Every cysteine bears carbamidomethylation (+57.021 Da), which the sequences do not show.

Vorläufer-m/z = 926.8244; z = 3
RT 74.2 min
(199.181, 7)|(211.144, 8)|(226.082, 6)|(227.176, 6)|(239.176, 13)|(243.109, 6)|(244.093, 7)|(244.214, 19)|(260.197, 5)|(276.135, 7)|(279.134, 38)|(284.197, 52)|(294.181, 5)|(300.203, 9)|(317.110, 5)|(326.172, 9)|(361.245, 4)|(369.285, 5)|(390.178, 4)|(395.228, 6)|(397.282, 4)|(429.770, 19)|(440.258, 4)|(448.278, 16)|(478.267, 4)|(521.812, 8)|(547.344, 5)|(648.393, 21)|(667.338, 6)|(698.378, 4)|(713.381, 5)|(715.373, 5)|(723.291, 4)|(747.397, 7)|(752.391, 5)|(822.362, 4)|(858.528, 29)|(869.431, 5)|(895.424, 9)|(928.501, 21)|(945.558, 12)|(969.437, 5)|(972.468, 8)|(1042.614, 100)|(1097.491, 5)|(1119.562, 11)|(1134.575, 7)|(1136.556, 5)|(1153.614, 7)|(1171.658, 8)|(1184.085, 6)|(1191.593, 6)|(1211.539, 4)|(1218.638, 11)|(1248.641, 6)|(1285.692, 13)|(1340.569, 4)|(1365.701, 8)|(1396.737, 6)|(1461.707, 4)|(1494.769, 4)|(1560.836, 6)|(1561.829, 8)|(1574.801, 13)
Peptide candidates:
1) VALLNSDYKDVFQNEPSPITVSTIK (0.99)
Modified residues: none; Error: +1.0 ppm; Share of listed intensity explained: 65%; Cleavages seen: 17 of 24; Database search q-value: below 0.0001; Organism: Entamoeba histolytica; Measured neutral mass: 2777.451 Da; Stretches of unproven order: V1-L3, S6-D7, Y8-D10, P18-I19, I24-K25
Marked peaks: 260.197 [y2 +IK], 361.245 [y3 +T], 448.278 [y4 +S], 547.344 [y5 +V], 648.393 [y6 +T], 858.528 [y8 +PI], 429.770 [y8++], 945.558 [y9 +S], 1042.614 [y10 +P], 521.812 [y10++], 1171.658 [y11 +E], 1285.692 [y12 +N], 1560.836 [y14 +FQ], 1134.575 [y20++], 1191.593 [y21++ +N], 284.197 [b3 +VAL], 397.282 [b4 +L], 713.381 [b7 +NSD], 1119.562 [b10 +YKD], 1218.638 [b11 +V], 1365.701 [b12 +F], 1396.737 [y13-NH3], 698.378 [y13-H2O++], 369.285 [a4], 199.181 [internal LL-CO], 211.144 [internal PI], 226.082 [internal NE-H2O], 227.176 [internal LL], 243.109 [internal QN], 244.093 [internal NE], 276.135 [internal FQ], 317.110 [internal NSD], 390.178 [internal FQN], 395.228 [internal PSPI], 1561.829 [y14 isotope]

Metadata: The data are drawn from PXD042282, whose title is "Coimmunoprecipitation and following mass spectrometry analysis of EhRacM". Sampled organism(s): Entamoeba histolytica HM-1:IMSS. Sample conditions: strain: HM-1:IMSS; material: trophozoites; genotype: HA-EhRacM overexpression; treatment: DSP crosslinking; medium: BIS medium; extract: anti-HA co-immunoprecipitation eluate. The peptides come from proteins digested with trypsin. Analysis was carried out on Orbitrap Fusion Lumos.